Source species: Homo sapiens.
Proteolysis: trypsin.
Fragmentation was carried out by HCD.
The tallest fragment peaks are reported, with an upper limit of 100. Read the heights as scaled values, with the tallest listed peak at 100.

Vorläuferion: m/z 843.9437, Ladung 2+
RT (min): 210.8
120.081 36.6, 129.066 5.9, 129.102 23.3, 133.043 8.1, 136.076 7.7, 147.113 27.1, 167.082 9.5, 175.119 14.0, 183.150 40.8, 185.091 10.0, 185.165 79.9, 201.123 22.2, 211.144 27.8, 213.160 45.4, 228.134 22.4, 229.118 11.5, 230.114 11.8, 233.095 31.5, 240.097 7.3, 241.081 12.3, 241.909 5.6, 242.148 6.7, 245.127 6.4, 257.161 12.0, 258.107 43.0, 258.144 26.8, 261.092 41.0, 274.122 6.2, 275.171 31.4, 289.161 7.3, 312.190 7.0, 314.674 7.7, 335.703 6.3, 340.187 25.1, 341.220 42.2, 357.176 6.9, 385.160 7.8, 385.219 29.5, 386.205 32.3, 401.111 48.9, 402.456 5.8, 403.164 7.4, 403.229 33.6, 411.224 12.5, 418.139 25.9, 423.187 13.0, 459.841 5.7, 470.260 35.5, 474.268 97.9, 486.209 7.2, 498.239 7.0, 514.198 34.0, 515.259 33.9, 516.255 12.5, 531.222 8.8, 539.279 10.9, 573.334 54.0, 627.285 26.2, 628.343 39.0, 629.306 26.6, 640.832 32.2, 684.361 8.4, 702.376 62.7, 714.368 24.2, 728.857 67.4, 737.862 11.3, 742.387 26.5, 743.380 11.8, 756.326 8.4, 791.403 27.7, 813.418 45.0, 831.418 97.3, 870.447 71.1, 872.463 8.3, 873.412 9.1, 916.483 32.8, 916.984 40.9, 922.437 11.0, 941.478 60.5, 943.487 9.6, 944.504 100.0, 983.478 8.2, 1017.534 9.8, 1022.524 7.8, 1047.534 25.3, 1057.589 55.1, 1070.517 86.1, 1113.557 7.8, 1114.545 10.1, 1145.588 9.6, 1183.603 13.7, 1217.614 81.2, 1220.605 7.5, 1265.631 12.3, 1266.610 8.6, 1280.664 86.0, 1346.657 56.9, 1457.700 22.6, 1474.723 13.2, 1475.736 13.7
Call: LVQEC[Carbamidomethyl]LLEEVAQQK, confident
Chemical formula: C72H123N19O25S | Precursor neutral mass: 1685.873 Da | Order taken from the database: L1-V2
Labelled peaks: 944.504 -> y8; 474.268 -> y4; 831.418 -> y7; 1217.614 -> y10; 185.165 -> a2; 728.857 -> y12-H2O^2+; 702.376 -> y6; 1346.657 -> y11; 1057.589 -> y9; 573.334 -> y5; 213.160 -> b2; 813.418 -> y7-H2O; 258.107 -> int(QE); 341.220 -> b3; 470.260 -> b4; 403.229 -> y3; 386.205 -> y3-NH3; 275.171 -> y2; 385.219 -> y3-H2O; 147.113 -> y1; 258.144 -> y2-NH3; 418.139 -> int(QEC[Carbamidomethyl]); 129.102 -> y1-H2O; 1457.700 -> y12-NH3; 228.134 -> int(VQ); 201.123 -> int(EV-CO); 1475.736 -> y12 M+1; 1474.723 -> y12; 257.161 -> y2-H2O; 743.380 -> b6; 230.114 -> int(QE-CO); 229.118 -> int(EV); 737.862 -> y12^2+; 1114.545 -> b9; 531.222 -> int(QEC[Carbamidomethyl]L); 684.361 -> y6-H2O; 133.043 -> immonium C(cam); 403.164 -> int(EC[Carbamidomethyl]L); 240.097 -> int(QE-H2O); 357.176 -> int(VQE); 274.122 -> int(C[Carbamidomethyl]L)
Probably mixed in: EMFPIEAGAINPENR [z=2] - 175.119 -> y1; 261.092 -> b2; 289.161 -> y2; 515.259 -> y4; 742.387 -> y6; 870.447 -> y8; 941.478 -> y9; 1070.517 -> y10; 1183.603 -> y11; 1280.664 -> y12